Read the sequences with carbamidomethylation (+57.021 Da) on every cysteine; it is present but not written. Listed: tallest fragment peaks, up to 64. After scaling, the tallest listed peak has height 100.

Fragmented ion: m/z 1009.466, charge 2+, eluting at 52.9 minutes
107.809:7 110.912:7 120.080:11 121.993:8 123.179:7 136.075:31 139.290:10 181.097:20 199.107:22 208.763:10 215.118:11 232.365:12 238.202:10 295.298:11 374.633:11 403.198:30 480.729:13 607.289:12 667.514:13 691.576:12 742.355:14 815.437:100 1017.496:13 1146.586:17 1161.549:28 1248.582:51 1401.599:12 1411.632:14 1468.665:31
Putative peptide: [Acetyl]-VGFGFGYSGSSDPLGNASTR
Chance of being right: 0.35
Could also be: anything else (confidence 0.65)
Observed mass: 2016.917 Da
Fragment matches:
107.809 7 unassigned
110.912 7 unassigned
120.080 11 immonium F
121.993 8 unassigned
123.179 7 unassigned
136.075 31 immonium Y
139.290 10 unassigned
181.097 20 b2-H2O
199.107 22 b2
208.763 10 unassigned
215.118 11 unassigned
232.365 12 unassigned
238.202 10 unassigned
295.298 11 unassigned
374.633 11 unassigned
403.198 30 b4
480.729 13 unassigned
607.289 12 b6
667.514 13 unassigned
691.576 12 unassigned
742.355 14 unassigned
815.437 100 y8
1017.496 13 y10
1146.586 17 unassigned
1161.549 28 y12
1248.582 51 y13
1401.599 12 unassigned
1411.632 14 y14
1468.665 31 y15

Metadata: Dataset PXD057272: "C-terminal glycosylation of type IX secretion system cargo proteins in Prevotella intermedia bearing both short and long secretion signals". Species: Prevotella intermedia ATCC 25611 = DSM 20706. Anaerobic culture 24 h; membrane, vesicle and culture fluid fractions; partial TFMS deglycosylation; SDS-PAGE into 12 gel segments, in-gel trypsin digestion; nanoLC-MS/MS on Orbitrap Fusion Lumos with FAIMS (-25/-45 V), HCD and targeted CID. Experimental condition: strain: ATCC 25611; medium: brain-heart infusion and tryptic soy broth with hemin, vitamin K and cysteine; time: 24 h growth. Proteins were proteolysed with trypsin. The instrument in this experiment was Orbitrap Fusion Lumos.